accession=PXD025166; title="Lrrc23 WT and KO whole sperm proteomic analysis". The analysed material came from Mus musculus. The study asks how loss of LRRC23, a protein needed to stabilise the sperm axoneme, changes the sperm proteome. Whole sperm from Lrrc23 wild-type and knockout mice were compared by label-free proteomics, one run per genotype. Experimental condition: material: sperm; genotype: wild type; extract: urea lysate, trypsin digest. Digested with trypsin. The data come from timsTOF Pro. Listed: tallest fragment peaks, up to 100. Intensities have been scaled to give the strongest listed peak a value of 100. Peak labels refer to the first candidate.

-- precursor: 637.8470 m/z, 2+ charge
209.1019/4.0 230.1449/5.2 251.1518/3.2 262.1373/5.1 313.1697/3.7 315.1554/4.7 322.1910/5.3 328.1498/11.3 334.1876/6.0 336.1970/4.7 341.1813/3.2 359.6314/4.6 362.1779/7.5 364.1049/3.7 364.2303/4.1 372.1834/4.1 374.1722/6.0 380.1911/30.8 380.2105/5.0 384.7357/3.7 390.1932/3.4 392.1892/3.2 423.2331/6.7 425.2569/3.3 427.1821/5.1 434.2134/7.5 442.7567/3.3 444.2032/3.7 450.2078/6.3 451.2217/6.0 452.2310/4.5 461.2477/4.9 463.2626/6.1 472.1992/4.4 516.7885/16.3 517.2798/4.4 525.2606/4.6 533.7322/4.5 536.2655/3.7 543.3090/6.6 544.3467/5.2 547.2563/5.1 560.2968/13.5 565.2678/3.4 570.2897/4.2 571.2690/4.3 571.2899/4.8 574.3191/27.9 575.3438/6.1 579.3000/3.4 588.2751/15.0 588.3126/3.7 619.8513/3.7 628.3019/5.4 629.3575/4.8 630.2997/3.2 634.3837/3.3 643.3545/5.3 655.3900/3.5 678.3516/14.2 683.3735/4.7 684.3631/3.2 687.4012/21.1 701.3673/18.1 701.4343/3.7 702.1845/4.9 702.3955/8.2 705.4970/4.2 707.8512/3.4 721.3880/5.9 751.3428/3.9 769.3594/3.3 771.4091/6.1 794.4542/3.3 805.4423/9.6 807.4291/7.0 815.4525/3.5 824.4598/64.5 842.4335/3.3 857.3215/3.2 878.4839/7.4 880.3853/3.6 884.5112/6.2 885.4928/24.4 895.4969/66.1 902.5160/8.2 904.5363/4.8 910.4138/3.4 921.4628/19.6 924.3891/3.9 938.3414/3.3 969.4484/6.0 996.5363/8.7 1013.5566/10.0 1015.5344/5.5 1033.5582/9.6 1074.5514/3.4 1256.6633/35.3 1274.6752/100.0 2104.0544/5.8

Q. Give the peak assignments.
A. 262.14 = y2, 362.18 = b3-H2O, 364.23 = HLL internal, 372.18 = y3-H2O, 380.19 = b3, 390.19 = y3, 423.23 = a4, 444.20 = y4-NH3, 451.22 = b4, 516.79 = y9++, 570.29 = b5-H2O, 574.32 = y5, 683.37 = b6-H2O, 687.40 = y6, 701.37 = b6, 807.43 = y7-NH3, 824.46 = y7, 878.48 = y8-NH3, 885.49 = b8, 895.50 = y8, 996.54 = b9-NH3, 1013.56 = b9, 1015.53 = y9-NH3, 1274.68 = parent

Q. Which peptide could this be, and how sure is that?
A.
- ELHAHLLAQDK [high]

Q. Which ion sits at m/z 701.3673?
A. The ion observed at m/z 701.3673 is b6. It represents the first 6 residues (ELHAHL), charge 1+.